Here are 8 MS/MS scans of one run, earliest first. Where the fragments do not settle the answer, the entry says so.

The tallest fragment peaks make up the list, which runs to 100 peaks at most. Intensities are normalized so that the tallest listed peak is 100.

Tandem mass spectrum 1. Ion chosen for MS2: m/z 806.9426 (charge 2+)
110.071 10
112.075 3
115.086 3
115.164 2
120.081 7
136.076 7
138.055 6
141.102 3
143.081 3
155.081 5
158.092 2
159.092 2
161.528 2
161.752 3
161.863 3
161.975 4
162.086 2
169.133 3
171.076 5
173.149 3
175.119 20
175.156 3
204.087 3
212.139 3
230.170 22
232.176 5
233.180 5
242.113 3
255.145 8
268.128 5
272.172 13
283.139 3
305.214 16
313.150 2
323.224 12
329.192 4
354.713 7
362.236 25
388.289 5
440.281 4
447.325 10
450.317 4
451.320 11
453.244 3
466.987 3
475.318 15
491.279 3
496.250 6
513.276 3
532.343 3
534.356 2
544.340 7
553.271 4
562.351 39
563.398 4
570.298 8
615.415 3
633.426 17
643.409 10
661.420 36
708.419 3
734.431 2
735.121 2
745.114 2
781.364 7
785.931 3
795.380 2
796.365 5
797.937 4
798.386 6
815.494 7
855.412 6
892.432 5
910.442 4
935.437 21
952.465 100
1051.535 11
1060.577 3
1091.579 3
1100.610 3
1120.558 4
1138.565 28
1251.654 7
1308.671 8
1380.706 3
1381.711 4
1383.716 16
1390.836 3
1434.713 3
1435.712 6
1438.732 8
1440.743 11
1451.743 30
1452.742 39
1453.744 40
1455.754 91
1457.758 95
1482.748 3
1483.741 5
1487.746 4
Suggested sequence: (+304.21)-GISVPGPMGPSGPR
Est. probability: 99%
Modifications: a TMTpro tag on the N-terminus | Molecular formula: C64[13C]7H118N18[15N]2O20S | Intensity explained: 43% | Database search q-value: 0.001
Peak assignments:
158.092: y1-NH3
175.119: y1
242.113: internal-GPS
255.145: y2-NH3
272.172: y2
305.214: cleaved tag
329.192: y3
362.236: b1
447.325: a2
475.318: b2
496.250: y5-NH3
513.276: y5
534.356: a3
544.340: b3-H2O
553.271: y6-NH3
562.351: b3
570.298: y6
633.426: a4
643.409: b4-H2O
661.420: b4
781.364: y8-NH3
797.937: precursor-H2O 2+
798.386: y8
815.494: b6
855.412: y9
935.437: y10-NH3
952.465: y10
1051.535: y11
1100.610: b9
1120.558: y12-H2O
1138.565: y12
1251.654: y13

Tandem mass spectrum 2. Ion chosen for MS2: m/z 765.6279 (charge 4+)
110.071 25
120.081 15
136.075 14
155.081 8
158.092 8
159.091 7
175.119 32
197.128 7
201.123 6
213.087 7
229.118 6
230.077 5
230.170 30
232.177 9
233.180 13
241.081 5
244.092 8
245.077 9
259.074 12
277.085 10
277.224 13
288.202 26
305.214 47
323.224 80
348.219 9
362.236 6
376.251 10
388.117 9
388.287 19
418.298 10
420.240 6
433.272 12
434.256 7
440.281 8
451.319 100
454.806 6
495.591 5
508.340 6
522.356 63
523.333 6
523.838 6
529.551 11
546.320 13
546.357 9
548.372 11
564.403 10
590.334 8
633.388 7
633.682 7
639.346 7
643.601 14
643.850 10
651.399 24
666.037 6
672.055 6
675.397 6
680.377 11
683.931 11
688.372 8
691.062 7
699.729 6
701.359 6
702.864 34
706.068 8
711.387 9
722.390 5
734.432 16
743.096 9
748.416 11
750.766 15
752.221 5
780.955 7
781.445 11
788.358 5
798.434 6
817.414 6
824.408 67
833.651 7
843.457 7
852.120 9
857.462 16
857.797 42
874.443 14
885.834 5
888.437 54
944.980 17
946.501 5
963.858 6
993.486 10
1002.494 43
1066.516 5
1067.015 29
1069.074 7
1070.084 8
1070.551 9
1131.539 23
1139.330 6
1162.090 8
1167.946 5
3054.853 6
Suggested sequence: (+304.21)-QLEEERN(+0.98)SLQDQLDEEM(+15.99)EAK(+304.21)
Est. probability: 90%
Modifications: a TMTpro tag on the N-terminus, deamidation on N7, oxidation on M17 and a TMTpro tag on K20 | Molecular formula: C114[13C]14H209N29[15N]4O50S | Intensity explained: 39% | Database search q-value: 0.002
Peak assignments:
305.214: cleaved tag
433.272: b1
451.319: y1
522.356: y2
546.357: b2
633.388: y3-H2O
651.399: y3
675.397: b3
702.864: b9 2+
734.432: y4-CH4SO
798.434: y4
824.408: b11 2+
888.437: b12 2+
944.980: b13 2+
993.486: b14-H2O 2+
1002.494: b14 2+
1067.015: b15 2+
1131.539: b16 2+

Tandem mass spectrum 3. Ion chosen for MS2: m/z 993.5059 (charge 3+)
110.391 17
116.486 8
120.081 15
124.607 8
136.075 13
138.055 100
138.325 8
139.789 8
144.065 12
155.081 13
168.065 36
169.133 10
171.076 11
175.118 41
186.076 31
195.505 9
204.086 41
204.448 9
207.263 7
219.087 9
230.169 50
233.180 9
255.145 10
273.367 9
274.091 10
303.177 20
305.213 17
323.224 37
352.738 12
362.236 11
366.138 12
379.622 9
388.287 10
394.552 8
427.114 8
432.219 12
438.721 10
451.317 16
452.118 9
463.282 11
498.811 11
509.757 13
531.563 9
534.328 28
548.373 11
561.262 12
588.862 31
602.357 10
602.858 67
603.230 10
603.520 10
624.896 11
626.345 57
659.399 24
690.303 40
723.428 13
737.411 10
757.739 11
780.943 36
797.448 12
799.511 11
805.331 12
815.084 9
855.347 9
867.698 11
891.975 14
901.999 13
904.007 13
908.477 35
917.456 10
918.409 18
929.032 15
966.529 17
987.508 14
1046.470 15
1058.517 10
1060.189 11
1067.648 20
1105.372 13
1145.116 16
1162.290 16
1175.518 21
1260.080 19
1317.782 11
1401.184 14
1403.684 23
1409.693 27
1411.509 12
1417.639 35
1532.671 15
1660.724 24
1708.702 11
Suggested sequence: (+304.21)-K(+304.21)MQAHIQDLEEQLDEEEGAR with an M+1 precursor
Est. probability: 99%
Modifications: a TMTpro tag on the N-terminus and a TMTpro tag on K1 | Molecular formula: C113[13C]14H207N31[15N]4O44S | Intensity explained: 33% | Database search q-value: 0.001
Peak assignments:
175.118: y1
303.177: y3
305.213: cleaved tag
432.219: y4
498.811: b3 2+
534.328: b4 2+
561.262: y5
602.858: b5 2+
659.399: b6 2+
690.303: y6
723.428: b7 2+
780.943: b8 2+
805.331: y7
901.999: b10 2+
918.409: y8
966.529: b11 2+
987.508: precursor-NH3 3+
1046.470: y9
1067.648: b4
1175.518: y10
1317.782: b6
1417.639: y12
1532.671: y13
1660.724: y14

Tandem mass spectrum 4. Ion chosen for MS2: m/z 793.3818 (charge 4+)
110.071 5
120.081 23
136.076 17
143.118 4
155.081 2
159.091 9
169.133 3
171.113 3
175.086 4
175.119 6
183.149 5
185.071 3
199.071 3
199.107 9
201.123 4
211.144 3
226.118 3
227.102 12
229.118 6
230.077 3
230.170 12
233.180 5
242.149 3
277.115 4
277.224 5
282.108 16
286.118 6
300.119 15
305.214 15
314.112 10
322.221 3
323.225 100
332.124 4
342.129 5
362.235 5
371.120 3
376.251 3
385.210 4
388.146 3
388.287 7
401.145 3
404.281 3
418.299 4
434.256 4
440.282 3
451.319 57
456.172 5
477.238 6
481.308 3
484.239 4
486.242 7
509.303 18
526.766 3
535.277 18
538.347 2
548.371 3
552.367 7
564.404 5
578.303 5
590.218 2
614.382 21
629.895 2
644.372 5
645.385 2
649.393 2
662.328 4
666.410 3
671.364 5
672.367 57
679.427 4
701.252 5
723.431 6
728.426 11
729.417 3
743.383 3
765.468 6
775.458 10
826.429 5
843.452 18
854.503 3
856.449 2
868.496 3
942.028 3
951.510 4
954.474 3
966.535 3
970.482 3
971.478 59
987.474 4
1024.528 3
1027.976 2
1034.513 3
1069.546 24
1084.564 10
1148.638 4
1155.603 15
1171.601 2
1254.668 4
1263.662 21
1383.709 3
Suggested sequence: (+304.21)-GFYPSDISVEWESN(+0.98)GQPEN(+0.98)NYK(+304.21)
Est. probability: 65%
Competing matches: (+304.21)-GFYPSDISVEWESN(+0.98)GQPENN(+0.98)YK(+304.21) (confidence 15%); (+304.21)-GFYPSDISVEWESNGQ(+0.98)PEN(+0.98)NYK(+304.21) (confidence 5%)
Peak assignments (top candidate):
120.081: immonium F
136.076: immonium Y
159.091: immonium W
199.107: internal-PE-CO
201.123: internal-IS
226.118: internal-QP
227.102: internal-PE
229.118: internal-DI
230.077: internal-N(+0.98)N
282.108: internal-PSD-H2O
300.119: internal-PSD
305.214: cleaved tag
342.129: internal-PEN(+0.98)
362.235: b1
388.146: internal-SN(+0.98)GQ
451.319: y1
456.172: internal-PEN(+0.98)N
481.308: a2
509.303: b2
526.766: y6-NH3 2+
535.277: y6 2+
614.382: y2
644.372: a3
672.367: b3
728.426: y3
826.429: y4-NH3
843.452: y4
856.449: b5
971.478: b6
1069.546: y6
1084.564: b7
1171.601: b8

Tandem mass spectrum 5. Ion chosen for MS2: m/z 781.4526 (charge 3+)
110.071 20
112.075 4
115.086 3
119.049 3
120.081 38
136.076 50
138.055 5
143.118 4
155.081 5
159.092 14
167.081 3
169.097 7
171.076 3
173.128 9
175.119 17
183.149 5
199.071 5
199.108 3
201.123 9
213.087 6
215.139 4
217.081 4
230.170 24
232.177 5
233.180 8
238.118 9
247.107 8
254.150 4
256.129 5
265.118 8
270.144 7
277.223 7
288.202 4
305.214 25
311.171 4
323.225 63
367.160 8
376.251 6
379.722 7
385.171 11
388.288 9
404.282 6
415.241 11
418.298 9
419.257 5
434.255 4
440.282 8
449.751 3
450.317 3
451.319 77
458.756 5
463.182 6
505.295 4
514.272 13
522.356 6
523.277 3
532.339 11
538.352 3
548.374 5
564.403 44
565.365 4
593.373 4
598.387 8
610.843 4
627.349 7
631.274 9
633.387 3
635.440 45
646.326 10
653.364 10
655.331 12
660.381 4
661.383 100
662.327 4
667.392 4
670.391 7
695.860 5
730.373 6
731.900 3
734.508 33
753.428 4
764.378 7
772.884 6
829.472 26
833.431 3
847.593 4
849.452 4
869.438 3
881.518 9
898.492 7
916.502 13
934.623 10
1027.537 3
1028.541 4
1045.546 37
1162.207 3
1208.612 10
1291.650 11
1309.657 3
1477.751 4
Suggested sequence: (+304.21)-NLQ(+0.98)PASEYTVSLVAIK(+304.21)
Est. probability: 98%
Modifications: a TMTpro tag on the N-terminus, deamidation on Q3 and a TMTpro tag on K16 | Molecular formula: C94[13C]14H178N20[15N]4O32 | Intensity explained: 53% | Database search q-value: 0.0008
Peak assignments:
136.076: immonium Y
169.097: internal-PA
173.128: internal-TV-CO
199.071: internal-SE-H2O
201.123: internal-TV
217.081: internal-SE
238.118: internal-PAS-H2O
247.107: internal-YT-H2O
256.129: internal-PAS
265.118: internal-YT
305.214: cleaved tag
385.171: internal-Q(+0.98)PAS
419.257: b1
451.319: y1
532.339: b2
564.403: y2
633.387: a3
635.440: y3
661.383: b3
734.508: y4
829.472: b5
847.593: y5
898.492: b6-H2O
916.502: b6
934.623: y6
1027.537: b7-H2O
1045.546: b7
1208.612: b8
1291.650: b9-H2O
1309.657: b9
1477.751: b11-H2O

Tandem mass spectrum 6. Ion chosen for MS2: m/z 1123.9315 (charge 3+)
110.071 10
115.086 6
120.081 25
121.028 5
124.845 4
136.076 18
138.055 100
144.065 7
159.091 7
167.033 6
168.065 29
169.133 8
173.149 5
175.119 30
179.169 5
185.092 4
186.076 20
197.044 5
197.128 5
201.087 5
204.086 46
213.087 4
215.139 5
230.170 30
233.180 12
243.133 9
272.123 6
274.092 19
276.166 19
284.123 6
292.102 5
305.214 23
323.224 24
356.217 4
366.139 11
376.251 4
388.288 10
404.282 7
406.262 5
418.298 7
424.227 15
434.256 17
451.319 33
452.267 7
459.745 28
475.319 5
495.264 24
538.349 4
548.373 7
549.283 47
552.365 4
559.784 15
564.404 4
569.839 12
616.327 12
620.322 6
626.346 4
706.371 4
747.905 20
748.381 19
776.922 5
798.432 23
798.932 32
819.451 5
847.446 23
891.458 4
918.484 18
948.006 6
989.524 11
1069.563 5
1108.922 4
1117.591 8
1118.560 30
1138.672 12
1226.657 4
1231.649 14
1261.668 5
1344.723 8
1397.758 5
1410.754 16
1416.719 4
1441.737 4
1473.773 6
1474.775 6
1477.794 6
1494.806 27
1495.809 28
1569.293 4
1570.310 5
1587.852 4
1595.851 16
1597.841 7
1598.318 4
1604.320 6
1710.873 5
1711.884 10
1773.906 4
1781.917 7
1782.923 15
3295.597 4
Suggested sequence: (+304.21)-EDAQVAAEILEIADTPSGDK(+304.21)TSLETR with an M+2 precursor
Est. probability: 99%
Modifications: a TMTpro tag on the N-terminus and a TMTpro tag on K20 | Molecular formula: C131[13C]14H241N33[15N]4O53 | Intensity explained: 42% | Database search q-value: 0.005
Peak assignments:
175.119: y1
272.123: internal-AAE
276.166: y2
305.214: cleaved tag
356.217: internal-EIL
406.262: a1
434.256: b1
549.283: b2
569.839: y7 2+
620.322: b3
706.371: y6
747.905: y11 2+
748.381: b4
798.432: y12 2+
798.932: y12 2+ isotope
819.451: a5
847.446: b5
891.458: y14 2+
918.484: b6
948.006: y15 2+
989.524: b7
1117.591: precursor-NH3 3+
1118.560: b8
1138.672: y7
1231.649: b9
1344.723: b10
1397.758: y10
1473.773: b11
1474.775: b11 isotope
1494.806: y11
1495.809: y11 isotope
1595.851: y12
1710.873: y13
1711.884: y13 isotope
1781.917: y14
1782.923: y14 isotope

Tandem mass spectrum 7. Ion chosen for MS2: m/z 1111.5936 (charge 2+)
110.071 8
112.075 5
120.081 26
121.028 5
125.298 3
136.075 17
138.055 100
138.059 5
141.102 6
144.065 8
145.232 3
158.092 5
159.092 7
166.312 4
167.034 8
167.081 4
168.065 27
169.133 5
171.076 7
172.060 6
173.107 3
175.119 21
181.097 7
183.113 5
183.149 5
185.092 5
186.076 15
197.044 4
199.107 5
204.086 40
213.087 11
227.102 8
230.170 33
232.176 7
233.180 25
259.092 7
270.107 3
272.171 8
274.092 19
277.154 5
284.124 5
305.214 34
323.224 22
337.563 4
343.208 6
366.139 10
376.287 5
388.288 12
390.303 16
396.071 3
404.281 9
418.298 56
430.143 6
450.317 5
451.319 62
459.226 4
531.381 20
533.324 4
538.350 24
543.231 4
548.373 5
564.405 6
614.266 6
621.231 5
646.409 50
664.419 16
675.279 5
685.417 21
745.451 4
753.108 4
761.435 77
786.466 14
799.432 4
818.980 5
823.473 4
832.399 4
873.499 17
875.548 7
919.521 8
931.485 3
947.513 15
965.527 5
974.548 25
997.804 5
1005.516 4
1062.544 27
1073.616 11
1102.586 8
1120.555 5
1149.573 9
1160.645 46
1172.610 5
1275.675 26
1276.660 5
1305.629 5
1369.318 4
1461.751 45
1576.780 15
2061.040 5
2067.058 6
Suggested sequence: (+304.21)-LLDN(+0.98)WDSVTSTFSK(+304.21)
Est. probability: 99%
Modifications: a TMTpro tag on the N-terminus, deamidation on N4 and a TMTpro tag on K14 | Molecular formula: C88[13C]14H158N18[15N]4O32 | Intensity explained: 49% | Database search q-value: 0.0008
Peak assignments:
120.081: immonium F
159.092: immonium W
305.214: cleaved tag
390.303: a1
418.298: b1
451.319: y1
531.381: b2
538.350: y2
646.409: b3
685.417: y3
761.435: b4
786.466: y4
873.499: y5
919.521: a5
947.513: b5
974.548: y6
1062.544: b6
1073.616: y7
1102.586: precursor-H2O 2+
1149.573: b7
1160.645: y8
1275.675: y9
1461.751: y10
1576.780: y11

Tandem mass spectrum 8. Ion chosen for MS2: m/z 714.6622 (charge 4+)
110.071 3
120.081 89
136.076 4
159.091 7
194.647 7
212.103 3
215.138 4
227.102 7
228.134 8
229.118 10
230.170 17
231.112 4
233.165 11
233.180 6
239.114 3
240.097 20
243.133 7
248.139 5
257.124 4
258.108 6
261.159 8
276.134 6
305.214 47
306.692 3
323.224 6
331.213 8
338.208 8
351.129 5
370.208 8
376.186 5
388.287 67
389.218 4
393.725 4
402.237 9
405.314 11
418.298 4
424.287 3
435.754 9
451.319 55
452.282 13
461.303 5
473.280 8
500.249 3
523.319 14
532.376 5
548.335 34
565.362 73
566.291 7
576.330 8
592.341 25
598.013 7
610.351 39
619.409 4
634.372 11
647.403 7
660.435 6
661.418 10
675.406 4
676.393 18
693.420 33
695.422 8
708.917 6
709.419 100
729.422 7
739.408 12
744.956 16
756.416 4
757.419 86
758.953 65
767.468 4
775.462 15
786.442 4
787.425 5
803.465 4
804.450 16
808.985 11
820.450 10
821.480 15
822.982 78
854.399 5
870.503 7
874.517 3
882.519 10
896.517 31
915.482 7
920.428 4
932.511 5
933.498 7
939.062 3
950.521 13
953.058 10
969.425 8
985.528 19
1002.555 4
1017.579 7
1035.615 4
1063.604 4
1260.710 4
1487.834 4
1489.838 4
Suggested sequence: (+304.21)-FASFIDK(+304.21)VQFLEQQNK(+304.21) with an M+1 precursor
Est. probability: 99%
Modifications: a TMTpro tag on the N-terminus, a TMTpro tag on K7 and a TMTpro tag on K16 | Molecular formula: C114[13C]21H211N25[15N]6O35 | Intensity explained: 74% | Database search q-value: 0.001
Peak assignments:
120.081: immonium F
215.138: internal-LE-CO
228.134: internal-VQ
229.118: internal-ID
233.165: internal-FI-CO
240.097: internal-EQ-H2O
243.133: internal-LE
248.139: internal-QF-CO
257.124: internal-QQ
258.108: internal-EQ
261.159: internal-FI
276.134: internal-QF
305.214: cleaved tag
376.186: internal-FID
389.218: internal-QFL
424.287: a1
451.319: y1
452.282: b1
523.319: b2
532.376: internal-K(+304.21)V
548.335: y2-NH3
565.362: y2
592.341: b3-H2O
610.351: b3
647.403: internal-DK(+304.21)V
660.435: internal-K(+304.21)VQ
661.418: internal-IDK(+304.21)
675.406: y3-H2O
676.393: y3-NH3
693.420: y3
709.419: b7 2+
729.422: a4
739.408: b4-H2O
757.419: b4
758.953: b8 2+
775.462: internal-DK(+304.21)VQ
803.465: y4-H2O
804.450: y4-NH3
821.480: y4
822.982: b9 2+
870.503: b5
896.517: b10 2+
932.511: y5-H2O
933.498: y5-NH3
950.521: y5
953.058: b11 2+
985.528: b6
1017.579: b12 2+
1063.604: y6

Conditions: Material from Homo sapiens was analysed. Proteins were cut into peptides with trypsin. Instrument and fragmentation method: Orbitrap Exploris 480, HCD.